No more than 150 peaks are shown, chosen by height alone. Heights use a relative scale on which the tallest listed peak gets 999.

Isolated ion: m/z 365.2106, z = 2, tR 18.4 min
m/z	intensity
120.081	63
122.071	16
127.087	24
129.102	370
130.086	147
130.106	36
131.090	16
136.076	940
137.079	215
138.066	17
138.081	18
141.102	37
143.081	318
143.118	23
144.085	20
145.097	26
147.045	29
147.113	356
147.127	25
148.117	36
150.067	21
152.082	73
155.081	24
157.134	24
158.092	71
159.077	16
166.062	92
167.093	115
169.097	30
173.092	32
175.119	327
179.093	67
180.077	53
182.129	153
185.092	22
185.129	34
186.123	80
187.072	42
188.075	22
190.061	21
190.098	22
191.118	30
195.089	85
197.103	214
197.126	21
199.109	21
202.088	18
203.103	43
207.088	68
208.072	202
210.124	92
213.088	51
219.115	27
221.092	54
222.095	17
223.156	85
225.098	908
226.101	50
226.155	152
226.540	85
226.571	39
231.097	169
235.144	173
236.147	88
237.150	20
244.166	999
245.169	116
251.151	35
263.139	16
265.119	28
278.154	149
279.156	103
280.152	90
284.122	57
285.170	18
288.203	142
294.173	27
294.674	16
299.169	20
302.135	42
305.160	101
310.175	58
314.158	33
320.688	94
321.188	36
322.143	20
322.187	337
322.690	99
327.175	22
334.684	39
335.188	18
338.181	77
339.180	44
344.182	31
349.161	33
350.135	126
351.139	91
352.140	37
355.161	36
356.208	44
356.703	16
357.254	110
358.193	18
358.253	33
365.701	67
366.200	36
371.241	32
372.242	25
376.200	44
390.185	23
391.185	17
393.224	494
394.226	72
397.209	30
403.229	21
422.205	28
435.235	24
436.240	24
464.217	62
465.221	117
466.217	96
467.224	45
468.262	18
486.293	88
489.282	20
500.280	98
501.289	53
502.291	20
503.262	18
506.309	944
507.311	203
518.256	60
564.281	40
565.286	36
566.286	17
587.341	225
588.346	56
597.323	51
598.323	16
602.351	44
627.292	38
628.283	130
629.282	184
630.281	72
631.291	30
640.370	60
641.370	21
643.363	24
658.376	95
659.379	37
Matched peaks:
mz,ion
147.11,y1 +K
244.17,y2 +P
357.25,y3 +I
486.29,y4 +E
587.34,y5 +T
294.17,y5++
658.38,y6 +A
143.08,b2 +AA
129.10,y1-H2O
130.09,y1-NH3
226.16,y2-H2O
285.17,y5-H2O++
640.37,y6-H2O
320.69,y6-H2O++
355.16,b4-H2O
356.21,precursor-H2O++
284.12,ATE-H2O internal
302.14,ATE internal
344.18,TEI internal
130.11,y1-H2O isotope
131.09,y1-NH3 isotope
144.09,b2 isotope
148.12,y1 isotope
245.17,y2 isotope
294.67,y5++ isotope
321.19,y6-H2O++ isotope
358.25,y3 isotope
588.35,y5 isotope
641.37,y6-H2O isotope
659.38,y6 isotope
Potential peptides:
1. AATEIPK (confidence 99%)
Modified residues: none | Calculated mass: 728.4069 Da | Backbone bonds with an ion: 6 of 6 | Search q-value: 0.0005 | Protein match: ABC-type dipeptide transport system, periplasmic component (Ferpe_1462, H9UDD8) | Position in protein: 70-76 | Protein's organism: Fervidobacterium pennivorans | Precursor neutral mass: 728.407 Da | Order taken from the database: none

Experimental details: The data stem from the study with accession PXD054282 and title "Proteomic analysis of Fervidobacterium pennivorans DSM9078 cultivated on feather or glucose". Organism of origin: Fervidobacterium pennivorans DSM 9078. Proteins were proteolysed with trypsin. Spectrometer: Orbitrap Exploris 480.